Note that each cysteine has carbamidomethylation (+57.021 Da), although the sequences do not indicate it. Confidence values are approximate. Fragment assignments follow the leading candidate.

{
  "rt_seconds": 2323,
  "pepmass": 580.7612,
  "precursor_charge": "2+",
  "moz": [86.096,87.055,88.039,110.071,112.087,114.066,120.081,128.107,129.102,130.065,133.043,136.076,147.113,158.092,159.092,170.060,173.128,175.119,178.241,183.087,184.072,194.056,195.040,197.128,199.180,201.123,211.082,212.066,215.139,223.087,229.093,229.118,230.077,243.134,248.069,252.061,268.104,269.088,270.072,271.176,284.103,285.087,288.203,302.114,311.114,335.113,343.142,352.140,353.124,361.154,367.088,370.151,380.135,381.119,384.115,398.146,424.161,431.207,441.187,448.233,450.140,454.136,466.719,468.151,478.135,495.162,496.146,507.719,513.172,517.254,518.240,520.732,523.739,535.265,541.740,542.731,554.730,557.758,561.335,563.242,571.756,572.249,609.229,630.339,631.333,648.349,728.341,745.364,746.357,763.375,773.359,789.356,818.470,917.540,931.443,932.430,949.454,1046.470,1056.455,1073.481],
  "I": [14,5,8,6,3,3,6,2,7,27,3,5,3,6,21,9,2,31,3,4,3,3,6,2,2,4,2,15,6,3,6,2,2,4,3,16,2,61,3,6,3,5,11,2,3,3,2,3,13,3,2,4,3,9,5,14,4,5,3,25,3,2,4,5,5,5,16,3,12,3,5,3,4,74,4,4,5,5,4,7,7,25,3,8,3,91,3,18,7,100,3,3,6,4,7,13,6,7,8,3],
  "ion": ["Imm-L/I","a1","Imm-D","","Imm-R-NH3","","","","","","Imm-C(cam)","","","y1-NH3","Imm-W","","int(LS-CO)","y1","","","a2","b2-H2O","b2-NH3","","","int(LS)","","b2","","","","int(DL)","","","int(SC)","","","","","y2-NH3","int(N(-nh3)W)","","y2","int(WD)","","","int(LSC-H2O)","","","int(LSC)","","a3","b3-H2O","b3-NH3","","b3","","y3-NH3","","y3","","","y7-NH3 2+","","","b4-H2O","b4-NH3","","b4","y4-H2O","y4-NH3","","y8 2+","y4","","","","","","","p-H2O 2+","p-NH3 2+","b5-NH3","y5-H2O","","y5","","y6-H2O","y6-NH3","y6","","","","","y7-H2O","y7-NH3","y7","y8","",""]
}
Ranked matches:
- NN(-nh3)WDLSCLR [0.60]
- N(-nh3)NWDLSCLR [0.15]
- something unlisted [0.25]
Neutral mass: 1159.508 Da

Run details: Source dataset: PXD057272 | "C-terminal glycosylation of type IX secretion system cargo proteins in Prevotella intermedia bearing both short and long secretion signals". Organism(s): Prevotella intermedia ATCC 25611 = DSM 20706. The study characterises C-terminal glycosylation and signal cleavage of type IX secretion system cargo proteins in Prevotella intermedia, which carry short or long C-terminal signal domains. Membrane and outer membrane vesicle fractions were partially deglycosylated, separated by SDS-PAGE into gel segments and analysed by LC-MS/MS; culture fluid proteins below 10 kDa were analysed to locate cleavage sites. The proteins underwent trypsin digestion. Spectra from Orbitrap Fusion Lumos.